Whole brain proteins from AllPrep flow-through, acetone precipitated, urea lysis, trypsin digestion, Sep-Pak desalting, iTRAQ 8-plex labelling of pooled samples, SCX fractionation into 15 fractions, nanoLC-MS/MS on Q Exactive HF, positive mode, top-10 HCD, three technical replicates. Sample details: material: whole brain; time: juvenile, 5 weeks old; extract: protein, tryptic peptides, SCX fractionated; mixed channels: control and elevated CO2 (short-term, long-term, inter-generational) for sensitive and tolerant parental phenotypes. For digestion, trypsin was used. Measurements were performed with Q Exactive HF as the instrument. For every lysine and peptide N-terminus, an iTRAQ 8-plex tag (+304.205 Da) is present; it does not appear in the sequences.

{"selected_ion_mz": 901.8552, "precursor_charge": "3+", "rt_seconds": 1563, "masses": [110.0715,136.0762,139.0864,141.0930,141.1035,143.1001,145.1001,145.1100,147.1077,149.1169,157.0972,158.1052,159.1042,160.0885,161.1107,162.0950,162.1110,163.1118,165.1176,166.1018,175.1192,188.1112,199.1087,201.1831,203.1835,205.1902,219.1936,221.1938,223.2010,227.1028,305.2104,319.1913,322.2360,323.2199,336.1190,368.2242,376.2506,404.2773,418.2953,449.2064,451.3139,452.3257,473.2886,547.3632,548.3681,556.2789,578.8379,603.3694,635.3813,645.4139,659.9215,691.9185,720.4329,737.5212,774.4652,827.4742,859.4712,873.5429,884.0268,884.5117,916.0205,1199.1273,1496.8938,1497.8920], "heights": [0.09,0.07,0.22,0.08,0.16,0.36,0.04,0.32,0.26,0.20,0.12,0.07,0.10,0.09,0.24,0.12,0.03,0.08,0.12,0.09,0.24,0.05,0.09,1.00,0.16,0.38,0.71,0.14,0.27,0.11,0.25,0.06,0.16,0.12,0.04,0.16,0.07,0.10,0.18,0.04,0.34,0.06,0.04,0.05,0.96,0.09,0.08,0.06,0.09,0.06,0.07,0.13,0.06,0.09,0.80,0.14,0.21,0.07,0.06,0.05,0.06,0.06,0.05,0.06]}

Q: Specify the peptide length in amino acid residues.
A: Length: 16 residues.

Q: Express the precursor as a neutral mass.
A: 2702.544 Da; that is (m/z − 1.00728) times 3.

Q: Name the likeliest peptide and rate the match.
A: KGM[+15.9949]NTLIGYDLVPEPK
Probability: 99%

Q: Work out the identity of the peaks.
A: 451.3139 -> y(1) +K; 548.3681 -> y(2) +P; 774.4652 -> y(4) +PE; 873.5429 -> y(5) +V; 737.5212 -> b(1) +K; 578.8379 -> b(5)++; 635.3813 -> b(6)++ +L; 691.9185 -> b(7)++ +I; 720.4329 -> b(8)++ +G; 859.4712 -> b(10)++ +YD; 916.0205 -> b(11)++ +L; 336.1190 -> internal GYD; 449.2064 -> internal IGYD; 136.0762 -> imm(Y)

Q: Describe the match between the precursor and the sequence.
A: Theory gives m/z 901.8554; the error is then -0.3 ppm.

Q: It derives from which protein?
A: Cytochrome c oxidase subunit 5A, mitochondrial (A0A3Q1GC69), residues 96 to 111; the same sequence is also encoded elsewhere (other genes: 2).

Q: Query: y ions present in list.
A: y1, y2, y4 and y5.